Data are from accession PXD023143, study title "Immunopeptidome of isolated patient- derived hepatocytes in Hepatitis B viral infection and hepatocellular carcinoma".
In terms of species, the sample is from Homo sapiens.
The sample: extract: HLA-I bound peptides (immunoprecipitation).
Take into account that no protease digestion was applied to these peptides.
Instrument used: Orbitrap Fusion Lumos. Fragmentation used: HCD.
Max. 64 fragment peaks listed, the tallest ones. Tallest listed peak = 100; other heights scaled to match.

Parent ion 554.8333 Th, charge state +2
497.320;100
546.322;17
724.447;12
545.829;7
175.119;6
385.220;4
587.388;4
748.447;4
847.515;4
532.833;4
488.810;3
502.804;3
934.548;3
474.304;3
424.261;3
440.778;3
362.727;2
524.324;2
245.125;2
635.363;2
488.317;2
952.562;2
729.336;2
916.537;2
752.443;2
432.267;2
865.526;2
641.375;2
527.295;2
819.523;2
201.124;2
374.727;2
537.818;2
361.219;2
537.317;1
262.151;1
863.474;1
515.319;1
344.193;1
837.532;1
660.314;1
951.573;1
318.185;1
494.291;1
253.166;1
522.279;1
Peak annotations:
175.119  y1 +R
262.151  y2 +S
361.219  y3 +V
474.304  y4 +I
587.388  y5 +L
724.447  y6 +H
362.727  y6^2+
440.778  y7^2+ +R
497.320  y8^2+ +L
385.220  b3 +DLR
522.279  b4 +H
635.363  b5 +L
318.185  b5^2+
748.447  b6 +I
374.727  b6^2+
847.515  b7 +V
424.261  b7^2+
934.548  b8 +S
245.125  y2-17
344.193  y3-17
432.267  y7-17^2+
488.317  y8-18^2+
488.810  y8-17^2+
916.537  b8-18
201.124  a2
819.523  a7
545.829  precursor-18^2+
546.322  precursor-17^2+
Proposed peptide: DLRHLIVSR
Posterior probability: 0.99
Modified residues: none
Calculated mass: 1107.6513 Da
Bond coverage: 8 of 8
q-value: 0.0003
Source protein: Nicotinamide phosphoribosyltransferase (NAMPT, P43490)
Measured neutral mass: 1107.652 Da
Residues the ladder does not order: none